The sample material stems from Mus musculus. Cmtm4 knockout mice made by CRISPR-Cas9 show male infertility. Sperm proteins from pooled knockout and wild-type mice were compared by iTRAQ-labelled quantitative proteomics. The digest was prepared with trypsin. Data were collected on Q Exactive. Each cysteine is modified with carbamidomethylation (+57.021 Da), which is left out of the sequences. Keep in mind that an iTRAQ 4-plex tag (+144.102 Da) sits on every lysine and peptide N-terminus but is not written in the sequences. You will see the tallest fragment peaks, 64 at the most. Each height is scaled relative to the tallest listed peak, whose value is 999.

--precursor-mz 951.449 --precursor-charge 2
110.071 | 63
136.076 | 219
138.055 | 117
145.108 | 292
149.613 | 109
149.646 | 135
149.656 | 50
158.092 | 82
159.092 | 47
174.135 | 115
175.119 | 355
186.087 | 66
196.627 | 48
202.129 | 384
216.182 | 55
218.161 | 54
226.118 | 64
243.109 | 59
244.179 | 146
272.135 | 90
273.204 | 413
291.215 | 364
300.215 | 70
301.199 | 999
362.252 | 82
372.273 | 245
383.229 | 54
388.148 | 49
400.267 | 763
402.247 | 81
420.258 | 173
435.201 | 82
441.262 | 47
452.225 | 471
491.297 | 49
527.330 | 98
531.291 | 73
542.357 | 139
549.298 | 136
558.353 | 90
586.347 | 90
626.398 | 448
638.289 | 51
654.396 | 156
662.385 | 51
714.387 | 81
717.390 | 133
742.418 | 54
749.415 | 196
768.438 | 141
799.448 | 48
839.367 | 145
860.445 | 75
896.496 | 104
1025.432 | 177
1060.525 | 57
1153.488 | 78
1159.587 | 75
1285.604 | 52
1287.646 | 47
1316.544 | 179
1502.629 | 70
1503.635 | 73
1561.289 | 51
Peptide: GVVWYQGESNADYNR [confident, 99%]
PTMs: only the fixed ones
Elemental formula: C81[13C]3H120N23[15N]O27
Monoisotopic mass: 1900.8826 Da
Matched intensity: 61%
Cleavages seen: 10 of 14
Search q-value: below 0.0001
From protein: Sialate O-acetylesterase (Siae, P70665)
Precursor neutral mass: 1900.883 Da
Residues the ladder does not order: G7-E8, S9-N10, A11-D12, Y13-N14
Annotated peaks:
y1 175.119
y3 452.225
y5 638.289
y7 839.367
y9 1025.432
y10 1153.488
y11 1316.544
y12 1502.629
b1 202.129
b2 301.199
b3 400.267
b4 586.347
b5 749.415
y1-NH3 158.092
y2-NH3 272.135
y3-NH3 435.201
b6-NH3 860.445
a1 174.135
a2 273.204
a3 372.273
a4 558.353
QG internal 186.087
GESN internal 388.148
immonium Y 136.076
immonium W 159.092
whole tag 145.108
y12 13C 1503.635